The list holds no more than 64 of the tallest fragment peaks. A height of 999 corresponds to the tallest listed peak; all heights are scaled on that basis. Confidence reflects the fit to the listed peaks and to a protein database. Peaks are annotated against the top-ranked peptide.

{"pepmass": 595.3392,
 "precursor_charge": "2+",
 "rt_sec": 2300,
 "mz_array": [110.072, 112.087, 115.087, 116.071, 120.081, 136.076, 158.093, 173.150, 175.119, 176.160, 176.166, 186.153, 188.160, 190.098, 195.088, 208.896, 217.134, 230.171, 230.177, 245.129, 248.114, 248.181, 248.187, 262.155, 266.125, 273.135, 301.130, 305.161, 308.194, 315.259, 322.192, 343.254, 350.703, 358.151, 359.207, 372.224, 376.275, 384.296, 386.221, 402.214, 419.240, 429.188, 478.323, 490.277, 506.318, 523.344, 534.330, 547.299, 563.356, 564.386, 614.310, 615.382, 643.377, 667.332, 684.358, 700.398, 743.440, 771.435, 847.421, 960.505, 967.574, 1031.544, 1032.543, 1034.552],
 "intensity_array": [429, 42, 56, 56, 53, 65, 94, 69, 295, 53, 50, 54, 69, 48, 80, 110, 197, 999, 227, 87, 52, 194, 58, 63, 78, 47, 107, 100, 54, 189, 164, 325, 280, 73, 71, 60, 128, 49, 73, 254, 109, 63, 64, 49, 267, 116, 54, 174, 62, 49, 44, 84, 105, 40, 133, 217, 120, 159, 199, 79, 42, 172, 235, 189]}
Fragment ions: 175.119: y1, 419.240: y3, 490.277: y4, 547.299: y5, 684.358: y6, 847.421: y7, 343.254: b1, 506.318: b2, 643.377: b3, 700.398: b4, 350.703: b4(2+), 771.435: b5, 386.221: b5(2+), 158.093: y1-NH3, 305.161: y2-NH3, 402.214: y3-NH3, 667.332: y6-NH3, 315.259: a1, 478.323: a2, 615.382: a3, 743.440: a5, 195.088: int(HG), 217.134: int(PF-CO), 245.129: int(PF), 266.125: int(HGA), 273.135: int(YH-CO), 301.130: int(YH), 358.151: int(YHG), 429.188: int(YHGA), 110.072: H immonium, 112.087: R-NH3 immonium, 120.081: F immonium, 136.076: Y immonium, 230.171: tag ion
Candidate peptides: {"[+229.1629]-LYHGAPFR": "99%"}
Modifications: a TMT 6/10/11-plex tag on the N-terminus
Molecular formula: C54[13C]4H85N14[15N]O12
Precursor mass error: +2.7 ppm
Cleavages seen: 6 of 7
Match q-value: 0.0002
Observed mass: 1188.664 Da

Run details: The sample was prepared from Homo sapiens. The sample: run type: fraction series; material: cells; fraction: 6. Digest: trypsin. Instrument: Q Exactive HF; fragmentation: HCD.